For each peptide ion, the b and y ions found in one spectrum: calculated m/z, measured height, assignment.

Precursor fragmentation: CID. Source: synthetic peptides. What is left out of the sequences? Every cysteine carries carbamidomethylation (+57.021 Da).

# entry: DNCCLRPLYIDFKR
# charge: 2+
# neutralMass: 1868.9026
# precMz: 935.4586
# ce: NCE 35
303.214  1 [y_2]
390.108  1 [b_3]
450.282  23 [y_3]
515.234  1 [b_8 2+]
526.300  1 [y_8 2+]
550.138  1 [b_4]
565.309  1 [y_4]
596.766  1 [b_9 2+]
604.351  1 [y_9 2+]
653.308  1 [b_10 2+]
660.893  1 [y_10 2+]
663.223  1 [b_5]
678.393  1 [y_5]
710.821  1 [b_11 2+]
740.908  2 [y_11 2+]
784.355  1 [b_12 2+]
819.324  7 [b_6]
820.924  6 [y_12 2+]
841.457  3 [y_6]
848.403  3 [b_13 2+]
877.945  100 [y_13 2+]
916.376  2 [b_7]
954.541  1 [y_7]
1029.460  2 [b_8]
1051.594  13 [y_8]
1192.524  2 [b_9]
1207.695  1 [y_9]
1305.608  10 [b_10]
1320.779  1 [y_10]
1420.635  33 [b_11]
1480.809  1 [y_11]
1567.703  1 [b_12]
1695.798  11 [b_13]
$$$$

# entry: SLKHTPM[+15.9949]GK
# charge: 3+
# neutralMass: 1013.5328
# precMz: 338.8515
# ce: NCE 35
147.113  6 [y_1]
165.113  1 [b_3 2+]
201.123  11 [b_2]
224.615  12 [y_4 2+]
233.642  7 [b_4 2+]
275.139  28 [y_5 2+]
284.166  41 [b_5 2+]
343.668  7 [y_6 2+]
351.170  10 [y_3]
407.716  100 [y_7 2+]
434.721  15 [b_8 2+]
448.222  52 [y_4]
464.258  4 [y_8 2+]
466.277  11 [b_4]
549.270  5 [y_5]
567.325  6 [b_5]
686.329  3 [y_6]
$$$$

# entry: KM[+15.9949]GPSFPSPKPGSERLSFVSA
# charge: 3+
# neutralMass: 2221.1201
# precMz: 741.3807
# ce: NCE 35
259.126  1 [b_5 2+]
276.138  4 [b_2]
276.155  4 [y_3]
332.660  1 [b_6 2+]
333.159  1 [b_3]
381.186  1 [b_7 2+]
390.224  1 [y_7 2+]
423.224  2 [y_4]
430.212  28 [b_4]
473.229  6 [b_9 2+]
498.261  1 [y_9 2+]
510.256  1 [y_5]
517.244  2 [b_5]
537.276  7 [b_10 2+]
575.299  25 [y_11 2+]
614.313  1 [b_12 2+]
623.340  2 [y_6]
639.346  5 [y_12 2+]
657.829  2 [b_13 2+]
664.312  19 [b_6]
687.872  18 [y_13 2+]
722.350  10 [b_14 2+]
731.388  4 [y_14 2+]
761.365  2 [b_7]
779.441  15 [y_7]
779.915  15 [y_15 2+]
800.401  2 [b_15 2+]
848.397  32 [b_8]
853.449  6 [y_16 2+]
856.943  2 [b_16 2+]
896.965  3 [y_17 2+]
900.459  3 [b_17 2+]
908.484  2 [y_8]
945.450  15 [b_9]
945.491  15 [y_18 2+]
973.993  48 [b_18 2+]
974.002  48 [y_19 2+]
995.516  3 [y_9]
1023.527  28 [b_19 2+]
1047.520  100 [y_20 2+]
1052.537  7 [y_10]
1067.043  2 [b_20 2+]
1073.545  9 [b_10]
1149.590  83 [y_11]
1170.598  1 [b_11]
1227.619  1 [b_12]
1277.685  1 [y_12]
1314.651  1 [b_13]
1374.738  2 [y_13]
1443.694  1 [b_14]
1461.770  1 [y_14]
1558.822  2 [y_15]
1705.891  1 [y_16]
$$$$

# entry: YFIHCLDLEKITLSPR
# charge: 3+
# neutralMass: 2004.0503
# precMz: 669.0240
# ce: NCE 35
272.172  3 [y_2]
281.145  3 [b_4 2+]
287.171  1 [y_5 2+]
311.139  19 [b_2]
359.204  13 [y_3]
361.160  1 [b_5 2+]
407.761  18 [y_7 2+]
424.223  5 [b_3]
472.282  21 [y_8 2+]
472.288  21 [y_4]
475.215  3 [b_7 2+]
528.824  43 [y_9 2+]
561.282  13 [b_4]
573.336  84 [y_5]
586.338  9 [y_10 2+]
642.880  10 [y_11 2+]
660.326  97 [b_10 2+]
686.420  55 [y_6]
716.868  36 [b_11 2+]
721.313  10 [b_5]
722.895  56 [y_12 2+]
767.392  13 [b_12 2+]
791.424  100 [y_13 2+]
814.515  14 [y_7]
823.934  5 [b_13 2+]
834.397  6 [b_6]
847.967  74 [y_14 2+]
867.450  8 [b_14 2+]
915.977  4 [b_15 2+]
921.501  9 [y_15 2+]
943.557  4 [y_8]
949.424  30 [b_7]
1056.641  4 [y_9]
1062.508  14 [b_8]
1171.668  1 [y_10]
1191.550  40 [b_9]
1284.752  1 [y_11]
1319.645  3 [b_10]
1444.783  1 [y_12]
$$$$